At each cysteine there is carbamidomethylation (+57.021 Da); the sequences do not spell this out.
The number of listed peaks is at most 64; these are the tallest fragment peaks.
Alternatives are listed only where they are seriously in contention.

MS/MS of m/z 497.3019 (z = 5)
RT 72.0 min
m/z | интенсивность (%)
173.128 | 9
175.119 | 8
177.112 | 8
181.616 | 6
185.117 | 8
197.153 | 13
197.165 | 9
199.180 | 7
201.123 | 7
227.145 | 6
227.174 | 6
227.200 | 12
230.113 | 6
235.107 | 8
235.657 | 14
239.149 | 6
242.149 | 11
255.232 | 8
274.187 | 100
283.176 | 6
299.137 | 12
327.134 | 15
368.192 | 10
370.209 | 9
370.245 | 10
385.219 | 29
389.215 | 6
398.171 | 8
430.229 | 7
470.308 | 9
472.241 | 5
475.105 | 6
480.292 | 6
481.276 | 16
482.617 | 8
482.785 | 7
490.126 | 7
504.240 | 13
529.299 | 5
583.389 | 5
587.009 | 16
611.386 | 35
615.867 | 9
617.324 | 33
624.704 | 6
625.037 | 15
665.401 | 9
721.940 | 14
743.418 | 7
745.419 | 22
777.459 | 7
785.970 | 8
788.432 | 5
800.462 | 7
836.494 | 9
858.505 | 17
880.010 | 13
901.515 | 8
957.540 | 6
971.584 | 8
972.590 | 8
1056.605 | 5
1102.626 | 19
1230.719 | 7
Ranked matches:
1. KQQILLSTQLVKMILKIDDVR (confidence 0.99)
Modifications: none
Theoretical neutral mass: 2481.4717 Da
Precursor mass error: +0.6 ppm
Intensity explained: 68%
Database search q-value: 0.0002
Measured neutral mass: 2481.473 Da
Identified fragments:
173.128: internal-LS-CO
175.119: y1
199.180: internal-IL-CO
201.123: internal-LS
227.174: internal-IL
230.113: internal-TQ
239.149: b2-H2O
242.149: internal-QI
274.187: y2
368.192: b3-NH3
370.209: internal-QQI
385.219: b3
389.215: y3
430.229: internal-LSTQ
472.241: internal-KIDD
480.292: b4-H2O
481.276: b4-NH3
504.240: y4
583.389: a5
587.009: y15^3
611.386: b5
615.867: y10^2
617.324: y5
624.704: y16^3
665.401: y11^2
721.940: y12^2
745.419: y6
777.459: y13-NH3^2
785.970: y13^2
836.494: y14^2
858.505: y7
880.010: y15^2
971.584: y8
972.590: y8 isotope
1102.626: y9
1230.719: y10

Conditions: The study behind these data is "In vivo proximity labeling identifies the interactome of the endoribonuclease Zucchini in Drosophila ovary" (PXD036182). Sample origin: Drosophila melanogaster. Recorded for this sample: material: ovary; extract: streptavidin-enriched biotinylated peptides. Protease for the digest: trypsin. The measurements used Orbitrap Eclipse as the mass spectrometer and HCD for fragmentation.